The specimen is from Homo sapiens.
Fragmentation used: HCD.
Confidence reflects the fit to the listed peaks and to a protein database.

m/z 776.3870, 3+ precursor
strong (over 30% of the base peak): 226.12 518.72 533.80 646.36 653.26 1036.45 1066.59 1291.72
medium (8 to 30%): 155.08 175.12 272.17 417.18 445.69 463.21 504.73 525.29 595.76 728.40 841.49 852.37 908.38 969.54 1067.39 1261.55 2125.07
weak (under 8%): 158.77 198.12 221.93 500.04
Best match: REHDDPTGQPGAPQLTQNIPR
Confidence: very high
Lower-ranked matches: none in contention
Modified residues: none
Molecular formula: C97H155N33O34
Precursor mass error: -1.0 ppm
Backbone bonds with an ion: 10 of 20
Protein's organism: Homo sapiens
Observed mass: 2326.139 Da
Assignments: 1066.59: y9; 533.80: y9 2+; 653.26: b5; 518.72: b9 2+; 1036.45: b9; 646.36: y12 2+; 1291.72: y12; 226.12: internal-QP; 272.17: y2; 841.49: y7; 728.40: y6; 595.76: b11 2+; 155.08: internal-PG; 1261.55: b12; 445.69: b8-H2O 2+; 525.29: y9-NH3 2+; 908.38: b8; 175.12: y1; 417.18: b7-H2O 2+; 969.54: y8; 198.12: internal-QP-CO